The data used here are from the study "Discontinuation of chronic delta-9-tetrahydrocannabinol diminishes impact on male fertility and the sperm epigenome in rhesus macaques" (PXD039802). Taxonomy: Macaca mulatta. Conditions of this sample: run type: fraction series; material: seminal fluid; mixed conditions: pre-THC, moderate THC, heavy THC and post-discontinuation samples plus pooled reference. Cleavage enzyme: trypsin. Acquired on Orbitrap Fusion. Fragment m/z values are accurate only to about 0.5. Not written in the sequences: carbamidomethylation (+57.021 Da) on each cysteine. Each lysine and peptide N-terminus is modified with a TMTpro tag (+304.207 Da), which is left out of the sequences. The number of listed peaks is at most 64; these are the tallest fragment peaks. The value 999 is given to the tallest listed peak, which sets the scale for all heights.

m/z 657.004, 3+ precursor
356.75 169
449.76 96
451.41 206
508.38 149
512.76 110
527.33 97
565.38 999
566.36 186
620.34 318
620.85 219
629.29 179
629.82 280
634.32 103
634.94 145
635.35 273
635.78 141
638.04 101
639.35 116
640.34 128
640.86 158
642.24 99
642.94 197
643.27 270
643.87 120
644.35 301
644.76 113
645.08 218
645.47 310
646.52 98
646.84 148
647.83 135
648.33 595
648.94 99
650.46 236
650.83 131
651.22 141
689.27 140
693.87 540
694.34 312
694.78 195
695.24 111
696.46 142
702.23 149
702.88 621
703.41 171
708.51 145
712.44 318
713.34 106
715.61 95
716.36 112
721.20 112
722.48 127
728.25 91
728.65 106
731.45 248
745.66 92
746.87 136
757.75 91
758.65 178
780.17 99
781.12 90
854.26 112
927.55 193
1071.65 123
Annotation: y1+ (451.41), y2+ (508.38), y3+ (565.38), y3+ M+1 (566.36), b8-H2O++ (620.34), y10++ (693.87), b3+ (696.46), b9++ (702.88), y4+ (712.44), y4+ M+1 (713.34), b10++ (731.45), b5+ (927.55), b7+ (1071.65)
Leading candidate: FMLCAGSWM[+15.9949]GGK
Chance of being right: 99%
Chemical formula: C75[13C]14H139N17[15N]4O22S3 | Calculated monoisotopic mass: 1967.9917 Da | Explained intensity: 34% | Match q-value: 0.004 | Measured neutral mass: 1967.990 Da | Order not shown by the fragments: F1-M2, C4-A5, G6-S7